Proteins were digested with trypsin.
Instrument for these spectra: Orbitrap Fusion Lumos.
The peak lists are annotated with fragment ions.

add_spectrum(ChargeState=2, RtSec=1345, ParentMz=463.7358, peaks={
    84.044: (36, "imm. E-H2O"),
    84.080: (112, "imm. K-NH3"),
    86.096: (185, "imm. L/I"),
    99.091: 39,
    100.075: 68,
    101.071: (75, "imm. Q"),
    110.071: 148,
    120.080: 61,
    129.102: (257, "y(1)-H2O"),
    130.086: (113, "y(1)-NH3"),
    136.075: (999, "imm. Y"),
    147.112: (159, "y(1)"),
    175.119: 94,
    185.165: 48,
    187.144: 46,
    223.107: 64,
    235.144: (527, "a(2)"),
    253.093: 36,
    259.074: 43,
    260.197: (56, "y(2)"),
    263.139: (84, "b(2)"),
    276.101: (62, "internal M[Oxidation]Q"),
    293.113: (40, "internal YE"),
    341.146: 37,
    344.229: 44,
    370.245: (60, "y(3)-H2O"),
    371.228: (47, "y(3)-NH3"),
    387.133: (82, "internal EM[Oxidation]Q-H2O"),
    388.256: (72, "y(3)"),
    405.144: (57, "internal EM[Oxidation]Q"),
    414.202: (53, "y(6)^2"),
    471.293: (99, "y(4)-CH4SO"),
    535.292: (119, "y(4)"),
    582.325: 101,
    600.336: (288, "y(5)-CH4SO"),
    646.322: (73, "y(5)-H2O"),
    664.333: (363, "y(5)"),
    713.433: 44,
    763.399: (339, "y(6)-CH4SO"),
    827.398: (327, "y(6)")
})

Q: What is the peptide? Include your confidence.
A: VYEM[Oxidation]QLK (prob. 99%)

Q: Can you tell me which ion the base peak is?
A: m/z 136.075, ion imm. Y, the immonium ion of tyrosine.

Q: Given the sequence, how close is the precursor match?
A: The computed m/z is 463.7362; the error is therefore -0.9 ppm.

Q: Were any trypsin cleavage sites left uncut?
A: The peptide contains none.